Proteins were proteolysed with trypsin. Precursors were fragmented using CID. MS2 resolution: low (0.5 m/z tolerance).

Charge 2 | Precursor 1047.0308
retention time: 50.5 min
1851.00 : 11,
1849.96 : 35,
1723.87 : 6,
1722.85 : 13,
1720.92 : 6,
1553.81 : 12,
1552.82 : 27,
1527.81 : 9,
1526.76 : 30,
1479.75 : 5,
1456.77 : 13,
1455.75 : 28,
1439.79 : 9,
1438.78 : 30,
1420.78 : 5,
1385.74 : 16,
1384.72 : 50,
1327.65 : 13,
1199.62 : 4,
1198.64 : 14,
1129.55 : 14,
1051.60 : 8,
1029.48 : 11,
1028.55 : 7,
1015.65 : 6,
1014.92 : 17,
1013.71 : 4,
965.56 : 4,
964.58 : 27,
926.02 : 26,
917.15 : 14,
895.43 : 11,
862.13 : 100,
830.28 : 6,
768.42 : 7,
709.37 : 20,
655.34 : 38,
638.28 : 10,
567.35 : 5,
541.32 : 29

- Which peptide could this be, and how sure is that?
  LEQPVAAGEM(ox)SPVINPAEPK (99%)

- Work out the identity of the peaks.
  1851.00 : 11 y(18),
1849.96 : 35 b(18),
1723.87 : 6 y(17)+i,
1722.85 : 13 y(17),
1720.92 : 6 b(17),
1553.81 : 12 b(15)+i,
1552.82 : 27 b(15),
1527.81 : 9 y(15)+i,
1526.76 : 30 y(15),
1479.75 : 5 none,
1456.77 : 13 y(14)+i,
1455.75 : 28 y(14),
1439.79 : 9 b(14)+i,
1438.78 : 30 b(14),
1420.78 : 5 b(14)-H2O,
1385.74 : 16 y(13)+i,
1384.72 : 50 y(13),
1327.65 : 13 y(12),
1199.62 : 4 y(11)+i,
1198.64 : 14 y(11),
1129.55 : 14 b(11),
1051.60 : 8 y(10),
1029.48 : 11 none,
1028.55 : 7 none,
1015.65 : 6 none,
1014.92 : 17 none,
1013.71 : 4 none,
965.56 : 4 y(9)+i,
964.58 : 27 y(9),
926.02 : 26 y(18)^2,
917.15 : 14 y(18)-H2O^2,
895.43 : 11 b(9),
862.13 : 100 y(17)^2,
830.28 : 6 none,
768.42 : 7 y(7),
709.37 : 20 b(7),
655.34 : 38 y(6),
638.28 : 10 b(6),
567.35 : 5 b(5),
541.32 : 29 y(5)

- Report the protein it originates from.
  Bifunctional protein PutA (putA, P09546), residues 651 to 670.

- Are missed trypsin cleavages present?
  None.

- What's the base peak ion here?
  m/z: 862.13 | Ion: y(17)^2 | Description: the last 17 residues (PVAAGEMSPVINPAEPK), charge 2+

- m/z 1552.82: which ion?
  m/z 1552.82 represents b(15), namely the first 15 residues (LEQPVAAGEMSPVIN), charge 1+.